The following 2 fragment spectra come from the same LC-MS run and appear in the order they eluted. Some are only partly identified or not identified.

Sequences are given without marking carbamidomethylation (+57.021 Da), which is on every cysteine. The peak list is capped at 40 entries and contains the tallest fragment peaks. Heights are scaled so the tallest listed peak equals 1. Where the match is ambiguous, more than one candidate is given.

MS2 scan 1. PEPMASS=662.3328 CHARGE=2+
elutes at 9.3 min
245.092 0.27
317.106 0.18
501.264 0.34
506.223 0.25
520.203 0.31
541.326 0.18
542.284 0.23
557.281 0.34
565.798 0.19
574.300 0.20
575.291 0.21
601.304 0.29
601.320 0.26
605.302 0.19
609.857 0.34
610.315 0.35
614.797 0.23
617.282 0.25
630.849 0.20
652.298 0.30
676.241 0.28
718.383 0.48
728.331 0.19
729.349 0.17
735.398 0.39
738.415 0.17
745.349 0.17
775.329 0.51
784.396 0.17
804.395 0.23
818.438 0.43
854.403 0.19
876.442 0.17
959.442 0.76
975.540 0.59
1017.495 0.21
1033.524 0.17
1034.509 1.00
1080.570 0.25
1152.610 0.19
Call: no peptide assigned
Neutral mass: 1322.651 Da

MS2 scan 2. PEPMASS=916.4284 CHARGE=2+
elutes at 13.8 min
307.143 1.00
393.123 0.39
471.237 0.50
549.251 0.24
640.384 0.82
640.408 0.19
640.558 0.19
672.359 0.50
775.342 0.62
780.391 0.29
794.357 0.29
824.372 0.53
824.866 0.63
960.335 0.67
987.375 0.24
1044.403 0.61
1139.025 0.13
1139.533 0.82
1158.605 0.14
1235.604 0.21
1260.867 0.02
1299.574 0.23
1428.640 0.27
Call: none found
Neutral mass: 1830.842 Da

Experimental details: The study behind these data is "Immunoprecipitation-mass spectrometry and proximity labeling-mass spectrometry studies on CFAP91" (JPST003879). Organism(s): Mus musculus. Experimental condition: method: nanoLC-MS/MS, timsTOF Pro. Protease: trypsin.